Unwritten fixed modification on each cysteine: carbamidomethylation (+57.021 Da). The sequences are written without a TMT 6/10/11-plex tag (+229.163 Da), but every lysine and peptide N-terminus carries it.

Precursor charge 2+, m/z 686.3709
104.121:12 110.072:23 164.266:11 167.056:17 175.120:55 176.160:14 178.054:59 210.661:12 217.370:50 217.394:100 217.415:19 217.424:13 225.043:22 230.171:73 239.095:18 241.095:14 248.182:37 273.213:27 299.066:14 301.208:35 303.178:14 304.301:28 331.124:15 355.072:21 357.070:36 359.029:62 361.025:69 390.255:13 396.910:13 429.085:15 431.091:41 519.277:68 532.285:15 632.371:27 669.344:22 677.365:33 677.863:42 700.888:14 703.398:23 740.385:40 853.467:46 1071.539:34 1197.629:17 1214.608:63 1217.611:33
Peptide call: AW(+31.99)IAHTQQR (0.90)
Mods: dioxidation on W2; Formula: C57[13C]4H95N18[15N]O17; Monoisotopic mass: 1370.7258 Da; Precursor mass error: +1.1 ppm; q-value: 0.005; Order not fixed by the main ion series: T6-Q7
Ion assignments:
110.072: imm. H
175.120: y1
230.171: tag ion
273.213: a1
301.208: b1
303.178: y2
519.277: b2
532.285: y4
669.344: y5
677.365: parent-H2O 2+
677.863: parent-NH3 2+
703.398: b4
740.385: y6
853.467: y7
1071.539: y8
1197.629: b8

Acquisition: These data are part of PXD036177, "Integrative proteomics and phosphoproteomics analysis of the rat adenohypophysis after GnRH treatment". The sample was prepared from Rattus norvegicus. Sample conditions: material: adenohypophysis; multiplexed conditions: negative control and GnRH (gonadorelin) treated. The sample was digested using trypsin. Measured on Q Exactive HF (HCD).